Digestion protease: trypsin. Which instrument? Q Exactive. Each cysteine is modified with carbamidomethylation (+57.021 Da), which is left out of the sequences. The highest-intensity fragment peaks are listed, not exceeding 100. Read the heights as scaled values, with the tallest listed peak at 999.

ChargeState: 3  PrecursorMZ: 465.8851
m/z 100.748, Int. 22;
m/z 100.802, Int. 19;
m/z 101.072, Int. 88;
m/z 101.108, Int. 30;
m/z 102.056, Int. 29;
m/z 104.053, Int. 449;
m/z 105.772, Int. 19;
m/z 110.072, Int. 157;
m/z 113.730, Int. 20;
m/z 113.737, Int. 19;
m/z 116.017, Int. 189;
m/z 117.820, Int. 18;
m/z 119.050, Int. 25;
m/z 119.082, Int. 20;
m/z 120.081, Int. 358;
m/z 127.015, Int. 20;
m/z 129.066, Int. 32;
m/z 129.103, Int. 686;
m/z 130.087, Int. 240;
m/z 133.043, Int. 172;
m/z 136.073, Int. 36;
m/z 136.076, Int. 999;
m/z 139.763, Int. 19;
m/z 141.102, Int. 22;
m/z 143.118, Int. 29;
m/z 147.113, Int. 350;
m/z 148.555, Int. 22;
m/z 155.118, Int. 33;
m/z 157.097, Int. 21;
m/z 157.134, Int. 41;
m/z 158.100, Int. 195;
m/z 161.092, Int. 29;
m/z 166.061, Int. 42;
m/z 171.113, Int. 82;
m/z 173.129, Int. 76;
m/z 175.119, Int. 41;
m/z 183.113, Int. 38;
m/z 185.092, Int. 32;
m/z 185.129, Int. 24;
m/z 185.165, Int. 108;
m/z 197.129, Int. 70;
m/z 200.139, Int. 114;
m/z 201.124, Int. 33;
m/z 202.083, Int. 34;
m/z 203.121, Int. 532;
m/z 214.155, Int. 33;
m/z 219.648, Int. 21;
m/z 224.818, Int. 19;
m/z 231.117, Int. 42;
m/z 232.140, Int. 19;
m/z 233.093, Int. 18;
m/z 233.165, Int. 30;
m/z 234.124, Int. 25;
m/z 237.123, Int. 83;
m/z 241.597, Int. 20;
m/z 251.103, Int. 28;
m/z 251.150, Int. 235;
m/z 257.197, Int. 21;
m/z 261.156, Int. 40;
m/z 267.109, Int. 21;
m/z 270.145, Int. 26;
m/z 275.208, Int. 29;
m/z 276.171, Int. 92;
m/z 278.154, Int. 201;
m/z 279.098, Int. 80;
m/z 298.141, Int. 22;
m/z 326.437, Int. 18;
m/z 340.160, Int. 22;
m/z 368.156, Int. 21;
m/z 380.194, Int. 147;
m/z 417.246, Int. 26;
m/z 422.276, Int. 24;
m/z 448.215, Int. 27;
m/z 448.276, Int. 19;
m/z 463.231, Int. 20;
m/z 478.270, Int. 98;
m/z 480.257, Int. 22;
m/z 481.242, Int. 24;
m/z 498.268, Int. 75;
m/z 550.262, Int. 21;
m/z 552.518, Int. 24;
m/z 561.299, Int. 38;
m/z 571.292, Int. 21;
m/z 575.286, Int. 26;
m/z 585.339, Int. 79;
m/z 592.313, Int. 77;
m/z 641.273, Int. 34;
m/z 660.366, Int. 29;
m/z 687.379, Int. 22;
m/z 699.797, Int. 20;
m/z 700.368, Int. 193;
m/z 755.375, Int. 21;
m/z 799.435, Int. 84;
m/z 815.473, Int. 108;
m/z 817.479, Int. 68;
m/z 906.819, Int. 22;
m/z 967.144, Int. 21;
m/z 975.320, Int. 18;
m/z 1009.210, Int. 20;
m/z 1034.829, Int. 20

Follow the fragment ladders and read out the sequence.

The precursor m/z of 465.8851 at charge 3+ translates to a neutral mass of 1394.633 Da.

y ladder as read from the C-terminus, with water plus a proton (19.018) as the base:
y1 147.113: +128.095 = K
y2 278.154: +131.041 = M
y4 478.270: +200.116 = a gap that may be L/I + S, or T + V (this step gives no order)
y5 592.313: +114.043 = N
y6 755.375: +163.062 = Y
The last y ion falls 640.27 short of MH+, which corresponds to an unassigned stretch

b ions read from the N-terminal end; the starting point is a proton (1.007):
b2 251.150: +250.143 = a gap that may be H + L/I (this step gives no order)
b3 380.194: +129.044 = E
b4 481.242: +101.048 = T
b5 641.273: +160.031 = C(+57.02)

Partial sequence: [250.143]ETCYN[200.116]MK.

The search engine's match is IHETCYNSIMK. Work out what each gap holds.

Gap 250.143 -> IH (250.143)
Gap 200.116 -> SI (200.116)
The whole peptide comes to 1394.632 Da, against 1394.633 measured.

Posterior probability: 99%
Explained peaks:
* 101.108 = imm. K
* 102.056 = imm. E
* 104.053 = imm. M
* 110.072 = imm. H
* 129.103 = y1-H2O
* 130.087 = y1-NH3
* 133.043 = imm. C(cam)
* 136.076 = imm. Y
* 147.113 = y1
* 251.150 = b2
* 278.154 = y2
* 368.156 = int. HET
* 380.194 = b3
* 463.231 = b4-H2O
* 478.270 = y4
* 481.242 = b4
* 575.286 = y5-NH3
* 592.313 = y5
* 641.273 = b5
* 755.375 = y6